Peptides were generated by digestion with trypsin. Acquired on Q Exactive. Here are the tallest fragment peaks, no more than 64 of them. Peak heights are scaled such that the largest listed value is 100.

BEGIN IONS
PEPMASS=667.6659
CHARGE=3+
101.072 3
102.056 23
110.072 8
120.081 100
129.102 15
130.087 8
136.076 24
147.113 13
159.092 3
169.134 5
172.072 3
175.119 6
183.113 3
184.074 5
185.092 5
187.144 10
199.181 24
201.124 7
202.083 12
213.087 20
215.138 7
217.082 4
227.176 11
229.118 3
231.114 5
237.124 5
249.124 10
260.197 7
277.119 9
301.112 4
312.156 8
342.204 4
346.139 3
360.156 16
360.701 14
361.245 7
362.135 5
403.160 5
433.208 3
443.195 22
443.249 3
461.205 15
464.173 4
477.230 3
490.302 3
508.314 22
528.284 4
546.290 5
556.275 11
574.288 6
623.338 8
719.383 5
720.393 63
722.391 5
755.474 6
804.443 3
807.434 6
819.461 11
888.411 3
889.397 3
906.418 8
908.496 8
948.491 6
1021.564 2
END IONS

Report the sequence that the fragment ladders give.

The neutral mass calculated from the precursor m/z 667.6659 and charge 3+ is 1999.976 Da.

y series, read from the C-terminus, beginning at water plus a proton (19.018):
y1 147.113: +128.095 = K
y2 260.197: +113.084 = L/I
y3 361.245: +101.048 = T
y4 508.314: +147.069 = F
y5 623.338: +115.024 = D
y6 720.393: +97.055 = P
y7 819.461: +99.068 = V
y8 948.491: +129.030 = E
Gap from the last y ion to MH+: 1052.49 = residues not identified by this step

b ions: N-terminus first, starting mass one proton (1.007):
b2 227.176: +226.169 = a gap consistent with L/I + L/I
b3 342.204: +115.028 = D
b4 443.249: +101.045 = T
b? 906.418: +463.169 = residues not identified by this step

Across the two ladders, b 906.418 to the complement of y 948.491: 147.08 = F

That gives <226.169>DT<463.169>FEVPDFTLK; these steps do not settle the rest. Any L could be I.

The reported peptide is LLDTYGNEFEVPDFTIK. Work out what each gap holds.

- LL: calculated 226.168, observed 226.169
- YGNE: calculated 463.170, observed 463.169
Whole peptide: calculated 1999.978 Da, measured 1999.976.

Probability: 99%
Peak labels:
E immonium	102.056
F immonium	120.081
y1-H2O	129.102
y1-NH3	130.087
Y immonium	136.076
y1	147.113
int. GN	172.072
int. PD-CO	185.092
int. TI-CO	187.144
a2	199.181
int. LD-CO	201.124
int. PD	213.087
int. TI	215.138
int. DT	217.082
b2	227.176
int. LD	229.118
int. FT-H2O	231.114
int. FT	249.124
y2	260.197
int. EF	277.119
int. GNE	301.112
int. VPD	312.156
b3	342.204
int. PDF	360.156
y6 2+	360.701
y3	361.245
b4	443.249
int. PDFT	461.205
y4-H2O	490.302
y4	508.314
int. PDFTI	574.288
y5	623.338
y6	720.393
y7	819.461
b8-H2O	888.411
b8-NH3	889.397
b8	906.418
y8	948.491